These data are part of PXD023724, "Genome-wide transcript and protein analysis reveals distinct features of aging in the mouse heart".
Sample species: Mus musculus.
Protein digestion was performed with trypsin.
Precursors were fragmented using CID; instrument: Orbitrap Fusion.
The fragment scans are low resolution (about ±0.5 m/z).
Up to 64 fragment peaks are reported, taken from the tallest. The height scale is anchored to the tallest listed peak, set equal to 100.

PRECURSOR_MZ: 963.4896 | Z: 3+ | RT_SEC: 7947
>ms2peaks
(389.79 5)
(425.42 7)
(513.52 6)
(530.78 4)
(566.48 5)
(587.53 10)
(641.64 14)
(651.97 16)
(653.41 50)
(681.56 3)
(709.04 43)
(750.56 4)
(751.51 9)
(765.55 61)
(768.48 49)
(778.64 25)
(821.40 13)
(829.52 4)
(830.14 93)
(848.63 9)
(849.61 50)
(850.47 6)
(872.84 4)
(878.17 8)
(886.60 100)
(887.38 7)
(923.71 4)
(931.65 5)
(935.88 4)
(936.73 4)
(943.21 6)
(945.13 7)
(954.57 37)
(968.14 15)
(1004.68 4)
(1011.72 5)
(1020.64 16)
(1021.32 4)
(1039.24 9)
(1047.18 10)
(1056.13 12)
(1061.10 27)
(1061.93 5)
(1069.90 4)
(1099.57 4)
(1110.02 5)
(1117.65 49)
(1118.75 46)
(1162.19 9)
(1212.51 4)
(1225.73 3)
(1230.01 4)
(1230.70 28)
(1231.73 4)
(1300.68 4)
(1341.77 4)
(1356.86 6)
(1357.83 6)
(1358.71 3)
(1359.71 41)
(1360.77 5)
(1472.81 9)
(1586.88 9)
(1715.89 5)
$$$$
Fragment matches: 566.48 = y4, 653.41 = y5, 768.48 = y6, 954.57 = y7, 1117.65 = y8, 1230.70 = y9, 1359.71 = y10, 1472.81 = y11, 1586.88 = y12, 1715.89 = y13, 1020.64 = y16^2, 1056.13 = y17^2, 513.52 = b3, 641.64 = b4, 778.64 = b5, 389.79 = b5^2, 849.61 = b6, 425.42 = b6^2, 587.53 = b9^2, 651.97 = b10^2, 709.04 = b11^2, 765.55 = b12^2, 830.14 = b13^2, 886.60 = b14^2, 968.14 = b15^2, 1061.10 = b16^2, 1162.19 = b18^2, 1357.83 = b21^2, 751.51 = y6-NH3, 1099.57 = y8-H2O, 1341.77 = y10-H2O, 1011.72 = y16-H2O^2, 1047.18 = y17-H2O^2, 821.40 = b13-H2O^2 or b13-NH3^2, 850.47 = b6 M+1, 1231.73 = y9 M+1, 1360.77 = y10 M+1
Proposed peptide: [TMT6plex]-GIIQHAPNLENIELYWN[Deamidated]SYNNR, probability 98%
PTMs: a TMT 6/10/11-plex tag on the N-terminus and deamidation on N17 | Calculated mass: 2887.4456 Da | Precursor error: +0.5 ppm | Intensity explained: 83% | Cleavages seen: 15 of 21 | Protein: Protein NDRG2 (Ndrg2, Q9QYG0) | Protein positions: 219-240 | Taxon: Mus musculus | Neutral mass: 2887.447 Da | Order not shown by the fragments: G1-I3, P7-L9, Y19-N21